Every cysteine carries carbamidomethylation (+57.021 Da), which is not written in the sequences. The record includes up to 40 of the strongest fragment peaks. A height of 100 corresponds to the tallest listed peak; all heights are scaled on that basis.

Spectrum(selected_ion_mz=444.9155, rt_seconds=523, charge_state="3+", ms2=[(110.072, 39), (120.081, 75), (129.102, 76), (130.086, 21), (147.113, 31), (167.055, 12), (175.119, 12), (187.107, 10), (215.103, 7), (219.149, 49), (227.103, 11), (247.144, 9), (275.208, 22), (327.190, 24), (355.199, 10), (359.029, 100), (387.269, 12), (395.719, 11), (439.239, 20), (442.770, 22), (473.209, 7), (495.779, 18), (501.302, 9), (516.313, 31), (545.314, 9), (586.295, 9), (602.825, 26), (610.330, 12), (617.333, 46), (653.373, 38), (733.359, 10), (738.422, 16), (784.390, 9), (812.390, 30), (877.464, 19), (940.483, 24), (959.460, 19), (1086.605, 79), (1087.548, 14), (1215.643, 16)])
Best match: KDVLSHHEVLR
Chance of being right: 90%
Modified residues: none
Chemical formula: C58H97N19O17
Calculated mass: 1331.7310 Da
Explained intensity: 27%
Backbone bonds with an ion: 9 of 10
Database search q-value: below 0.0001
Protein: serine--tRNA ligase (SMACR_07013, A0A8S8ZA81)
Taxon: Sordaria macrospora
Neutral mass: 1331.725 Da
Fragment assignments: 110.072 is immonium H | 175.119 is y1 | 227.103 is b2-NH3 | 327.190 is y5^2+ | 387.269 is y3 | 395.719 is y6^2+ | 439.239 is y7^2+ | 495.779 is y8^2+ | 516.313 is y4 | 545.314 is y9^2+ | 602.825 is y10^2+ | 653.373 is y5 | 877.464 is y7

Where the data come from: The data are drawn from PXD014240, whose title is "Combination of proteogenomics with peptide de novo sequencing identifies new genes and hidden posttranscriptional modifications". Species: Sordaria macrospora. Sample details: strain: R19027 (wild type); genotype: wild type; genome: PRJNA391581; material: mycelium; time: 7 days; medium: BMM liquid medium; method: trypsin digestion, pH 8. Peptides were generated by digestion with trypsin.